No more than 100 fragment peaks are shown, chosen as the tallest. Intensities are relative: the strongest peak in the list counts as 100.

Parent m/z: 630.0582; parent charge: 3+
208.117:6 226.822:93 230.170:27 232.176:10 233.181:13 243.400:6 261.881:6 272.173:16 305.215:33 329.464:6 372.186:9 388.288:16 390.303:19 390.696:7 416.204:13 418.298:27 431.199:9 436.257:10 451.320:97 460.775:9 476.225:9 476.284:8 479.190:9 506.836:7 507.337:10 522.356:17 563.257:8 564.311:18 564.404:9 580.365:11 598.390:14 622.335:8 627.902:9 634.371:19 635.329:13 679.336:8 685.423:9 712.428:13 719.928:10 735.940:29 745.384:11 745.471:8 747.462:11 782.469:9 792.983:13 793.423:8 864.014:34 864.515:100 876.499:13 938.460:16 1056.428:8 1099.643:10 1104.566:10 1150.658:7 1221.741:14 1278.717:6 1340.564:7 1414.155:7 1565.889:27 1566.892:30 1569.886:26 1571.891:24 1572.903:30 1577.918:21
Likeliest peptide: [TMTpro]-ISEIEK[TMTpro]EK[TMTpro] [near certain]
Mods: a TMTpro tag on the N-terminus, a TMTpro tag on K6 and a TMTpro tag on K8; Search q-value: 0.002; Protein's organism: Bdellovibrio bacteriovorus; Precursor neutral mass: 1887.153 Da
Fragment assignments:
- 305.215: whole tag
- 390.303: a1
- 418.298: b1
- 451.320: y1
- 506.836: y3++
- 580.365: y2
- 627.902: y5++
- 634.371: b3
- 735.940: y7++
- 747.462: b4
- 876.499: b5

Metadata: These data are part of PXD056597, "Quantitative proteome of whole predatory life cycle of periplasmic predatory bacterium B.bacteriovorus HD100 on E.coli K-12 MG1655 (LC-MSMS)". The sample was prepared from Bdellovibrio bacteriovorus HD100. Experimental condition: strain: HD100 and K-12 MG1655; material: cell pellet; genotype: wild type; medium: Ca/HEPES buffer. Protease used: trypsin. Tandem mass spectra were obtained on Orbitrap Fusion Lumos.